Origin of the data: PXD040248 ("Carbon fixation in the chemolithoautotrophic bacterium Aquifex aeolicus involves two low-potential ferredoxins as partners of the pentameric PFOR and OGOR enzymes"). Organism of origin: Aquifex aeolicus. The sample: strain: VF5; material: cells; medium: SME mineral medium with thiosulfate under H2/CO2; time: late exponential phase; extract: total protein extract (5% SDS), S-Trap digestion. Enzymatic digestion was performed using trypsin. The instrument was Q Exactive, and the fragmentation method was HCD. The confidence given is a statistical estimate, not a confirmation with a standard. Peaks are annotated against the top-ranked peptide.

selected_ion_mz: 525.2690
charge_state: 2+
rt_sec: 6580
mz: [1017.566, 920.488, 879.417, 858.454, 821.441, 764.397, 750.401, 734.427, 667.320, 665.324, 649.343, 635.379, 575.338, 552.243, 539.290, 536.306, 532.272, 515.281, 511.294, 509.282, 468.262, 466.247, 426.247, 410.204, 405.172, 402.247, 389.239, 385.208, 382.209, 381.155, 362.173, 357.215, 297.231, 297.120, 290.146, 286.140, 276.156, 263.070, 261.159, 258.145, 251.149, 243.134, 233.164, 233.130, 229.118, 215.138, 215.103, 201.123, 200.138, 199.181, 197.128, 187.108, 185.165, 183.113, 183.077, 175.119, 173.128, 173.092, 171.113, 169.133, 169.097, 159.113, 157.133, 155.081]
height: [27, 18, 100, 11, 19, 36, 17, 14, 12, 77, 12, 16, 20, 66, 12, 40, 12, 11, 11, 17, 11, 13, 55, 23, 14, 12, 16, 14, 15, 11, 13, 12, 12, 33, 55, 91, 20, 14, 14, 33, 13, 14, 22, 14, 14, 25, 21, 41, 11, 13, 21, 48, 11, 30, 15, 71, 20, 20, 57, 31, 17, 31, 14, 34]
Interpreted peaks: y1 +R (175.119), y2 +D (290.146), y3 +D (405.172), y4 +F (552.243), y5 +I (665.324), y6 +V (764.397), y7 +D (879.417), b2 +GI (171.113), b3 +D (286.140), b4 +V (385.208), a3 (258.145), a4 (357.215)
Leading candidate: GIDVIFDDR
Assignment confidence: 0.99
Modifications: none
Calculated monoisotopic mass: 1048.5189 Da
Error: +4.3 ppm
Intensity explained: 38%
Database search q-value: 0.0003
Source protein: Proline--tRNA ligase (proS, O66690)
Organism: Aquifex aeolicus
Measured neutral mass: 1048.523 Da
Order not fixed by the main ion series: G1-I2